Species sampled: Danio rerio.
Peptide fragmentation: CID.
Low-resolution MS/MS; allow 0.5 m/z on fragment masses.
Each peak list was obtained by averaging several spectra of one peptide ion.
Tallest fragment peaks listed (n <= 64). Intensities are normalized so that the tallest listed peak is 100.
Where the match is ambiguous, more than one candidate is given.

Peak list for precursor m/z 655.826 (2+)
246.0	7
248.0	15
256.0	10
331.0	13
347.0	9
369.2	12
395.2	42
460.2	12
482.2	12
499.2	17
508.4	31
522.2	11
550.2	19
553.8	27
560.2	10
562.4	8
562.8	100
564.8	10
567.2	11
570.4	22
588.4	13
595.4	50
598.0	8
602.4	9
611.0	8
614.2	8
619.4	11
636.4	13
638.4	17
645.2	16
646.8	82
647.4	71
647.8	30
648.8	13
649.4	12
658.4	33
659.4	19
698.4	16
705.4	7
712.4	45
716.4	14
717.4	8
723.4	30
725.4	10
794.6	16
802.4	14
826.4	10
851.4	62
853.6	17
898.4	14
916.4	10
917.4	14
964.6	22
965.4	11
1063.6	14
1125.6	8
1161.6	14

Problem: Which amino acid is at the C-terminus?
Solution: Lysine, symbol K.

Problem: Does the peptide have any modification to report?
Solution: Yes. To report: carbamidomethylation on C3 and oxidation on M10.

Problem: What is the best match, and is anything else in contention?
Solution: SVC[+57.0215]LGAQSIM[+15.9949]TK (99%)

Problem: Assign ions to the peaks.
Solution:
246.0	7 [?]
248.0	15 [?]
256.0	10 [?]
331.0	13 [?]
347.0	9 [?]
369.2	12 [?]
395.2	42 [y3]
460.2	12 [b4]
482.2	12 [?]
499.2	17 [?]
508.4	31 [y4]
522.2	11 [?]
550.2	19 [?]
553.8	27 [?]
560.2	10 [?]
562.4	8 [?]
562.8	100 [y10^2+]
564.8	10 [?]
567.2	11 [?]
570.4	22 [b6-H2O]
588.4	13 [b6]
595.4	50 [y5]
598.0	8 [?]
602.4	9 [?]
611.0	8 [?]
614.2	8 [?]
619.4	11 [?]
636.4	13 [?]
638.4	17 [?]
645.2	16 [?]
646.8	82 [prec-H2O^2+]
647.4	71 [?]
647.8	30 [?]
648.8	13 [?]
649.4	12 [?]
658.4	33 [?]
659.4	19 [?]
698.4	16 [b7-H2O]
705.4	7 [y6-H2O]
712.4	45 [?]
716.4	14 [b7]
717.4	8 [b7 isotope]
723.4	30 [y6]
725.4	10 [?]
794.6	16 [y7]
802.4	14 [?]
826.4	10 [?]
851.4	62 [y8]
853.6	17 [?]
898.4	14 [?]
916.4	10 [b9]
917.4	14 [?]
964.6	22 [y9]
965.4	11 [y9 isotope]
1063.6	14 [b10]
1125.6	8 [?]
1161.6	14 [?]

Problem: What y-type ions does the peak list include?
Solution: y3, y4, y5, y6, y7, y8, y9 and y10.

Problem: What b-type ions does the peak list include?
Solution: b4, b6, b7, b9 and b10.